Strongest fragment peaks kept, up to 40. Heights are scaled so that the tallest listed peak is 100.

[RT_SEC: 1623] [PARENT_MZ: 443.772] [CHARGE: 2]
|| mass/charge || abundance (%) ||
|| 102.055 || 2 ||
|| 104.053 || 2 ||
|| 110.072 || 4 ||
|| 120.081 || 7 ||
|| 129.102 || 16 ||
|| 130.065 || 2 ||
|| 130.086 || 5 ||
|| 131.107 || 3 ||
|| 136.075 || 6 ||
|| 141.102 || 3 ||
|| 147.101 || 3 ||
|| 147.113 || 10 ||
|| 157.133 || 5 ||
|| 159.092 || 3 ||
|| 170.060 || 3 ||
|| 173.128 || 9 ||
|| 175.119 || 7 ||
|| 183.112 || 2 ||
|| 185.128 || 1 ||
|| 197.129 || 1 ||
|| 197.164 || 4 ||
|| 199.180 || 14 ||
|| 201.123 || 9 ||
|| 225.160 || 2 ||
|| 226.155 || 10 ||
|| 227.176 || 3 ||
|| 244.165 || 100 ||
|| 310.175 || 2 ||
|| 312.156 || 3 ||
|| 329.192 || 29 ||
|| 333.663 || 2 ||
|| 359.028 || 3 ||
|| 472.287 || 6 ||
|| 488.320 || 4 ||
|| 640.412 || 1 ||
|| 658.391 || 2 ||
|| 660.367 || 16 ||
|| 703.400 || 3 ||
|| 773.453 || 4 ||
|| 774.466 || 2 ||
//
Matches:
1. LLGDTLVR [80%]
2. ILSSKNPK [5%]
Another sequence also explains some of the peaks.
Peaks accounted for (top candidate):
660.367 → y6
199.180 → a2
175.119 → y1
488.320 → y4
773.453 → y7
227.176 → b2

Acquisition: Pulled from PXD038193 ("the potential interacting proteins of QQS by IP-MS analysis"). The sample material stems from Arabidopsis thaliana. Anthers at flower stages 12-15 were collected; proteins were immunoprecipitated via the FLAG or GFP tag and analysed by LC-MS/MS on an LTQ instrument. The sample: material: anthers; time: flower stage 12-15; genotype: QQS overexpression (35S:QQS-GFP); extract: anti-GFP immunoprecipitation. Protease used: trypsin. Fragmentation: HCD; instrument: LTQ.